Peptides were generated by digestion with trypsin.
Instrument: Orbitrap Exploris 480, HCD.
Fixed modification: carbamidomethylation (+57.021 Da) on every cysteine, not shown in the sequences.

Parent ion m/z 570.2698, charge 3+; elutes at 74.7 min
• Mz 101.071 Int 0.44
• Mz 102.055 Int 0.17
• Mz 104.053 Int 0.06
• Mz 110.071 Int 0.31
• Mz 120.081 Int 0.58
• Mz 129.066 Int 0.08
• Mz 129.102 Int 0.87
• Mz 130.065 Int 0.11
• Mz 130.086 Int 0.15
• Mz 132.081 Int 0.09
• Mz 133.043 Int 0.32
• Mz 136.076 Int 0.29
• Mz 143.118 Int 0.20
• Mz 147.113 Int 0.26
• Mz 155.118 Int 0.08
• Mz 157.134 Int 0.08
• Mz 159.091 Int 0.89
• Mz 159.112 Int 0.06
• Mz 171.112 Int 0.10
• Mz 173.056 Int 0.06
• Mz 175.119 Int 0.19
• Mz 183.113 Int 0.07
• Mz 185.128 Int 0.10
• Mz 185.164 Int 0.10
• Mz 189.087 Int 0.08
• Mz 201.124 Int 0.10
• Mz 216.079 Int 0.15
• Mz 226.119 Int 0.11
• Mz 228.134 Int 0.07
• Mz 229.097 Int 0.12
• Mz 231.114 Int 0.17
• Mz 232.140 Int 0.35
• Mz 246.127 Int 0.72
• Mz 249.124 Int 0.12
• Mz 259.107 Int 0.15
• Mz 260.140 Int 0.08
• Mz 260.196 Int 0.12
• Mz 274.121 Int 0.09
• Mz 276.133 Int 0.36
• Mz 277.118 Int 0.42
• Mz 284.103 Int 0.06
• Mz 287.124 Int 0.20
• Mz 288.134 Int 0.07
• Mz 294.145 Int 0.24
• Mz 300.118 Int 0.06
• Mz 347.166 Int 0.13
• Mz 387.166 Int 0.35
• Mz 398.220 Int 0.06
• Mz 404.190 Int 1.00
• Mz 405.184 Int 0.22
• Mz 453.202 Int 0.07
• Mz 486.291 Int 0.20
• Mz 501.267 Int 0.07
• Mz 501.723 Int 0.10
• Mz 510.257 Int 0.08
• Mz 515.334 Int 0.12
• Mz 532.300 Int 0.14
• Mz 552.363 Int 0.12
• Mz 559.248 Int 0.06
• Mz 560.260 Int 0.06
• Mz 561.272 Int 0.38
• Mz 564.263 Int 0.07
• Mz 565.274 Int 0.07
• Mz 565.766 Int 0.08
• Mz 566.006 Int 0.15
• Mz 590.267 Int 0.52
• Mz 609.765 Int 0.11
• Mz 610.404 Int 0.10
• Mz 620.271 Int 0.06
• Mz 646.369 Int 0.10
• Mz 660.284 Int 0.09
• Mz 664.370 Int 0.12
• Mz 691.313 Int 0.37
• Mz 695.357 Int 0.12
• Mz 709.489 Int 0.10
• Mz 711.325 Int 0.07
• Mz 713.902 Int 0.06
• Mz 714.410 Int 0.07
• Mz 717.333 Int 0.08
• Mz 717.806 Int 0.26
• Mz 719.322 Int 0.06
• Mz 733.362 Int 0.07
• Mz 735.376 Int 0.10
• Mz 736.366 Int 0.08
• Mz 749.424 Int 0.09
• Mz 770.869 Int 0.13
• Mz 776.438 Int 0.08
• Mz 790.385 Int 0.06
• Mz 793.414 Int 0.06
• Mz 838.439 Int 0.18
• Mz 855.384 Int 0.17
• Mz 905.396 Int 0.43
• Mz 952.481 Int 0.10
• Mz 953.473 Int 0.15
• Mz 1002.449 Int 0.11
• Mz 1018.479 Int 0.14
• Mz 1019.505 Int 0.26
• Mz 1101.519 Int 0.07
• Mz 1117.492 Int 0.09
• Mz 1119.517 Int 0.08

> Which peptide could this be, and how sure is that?
GDLNKDFDITWGDGR
Posterior probability: 0.99

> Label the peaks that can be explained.
- Imm-F, 120.081
- Imm-W, 159.091
- b2, 173.056
- y1, 175.119
- y2, 232.140
- y5-NH3^2, 287.124
- y3, 347.166
- y4, 404.190
- b8^2, 453.202
- p-H2O^3, 564.263
- y5, 590.267
- y6, 691.313
- b8, 905.396
- b9, 1018.479
- b10-H2O, 1101.519

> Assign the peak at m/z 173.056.
You are looking at b2 at m/z 173.056, which corresponds to the first 2 residues (GD), charge 1+.

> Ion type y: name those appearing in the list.
y1, y2, y3, y4, y5 and y6.

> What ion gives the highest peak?
At m/z 404.190 the ion is y4, which denotes the last 4 residues (GDGR), charge 1+.

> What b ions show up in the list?
b2, b8 and b9.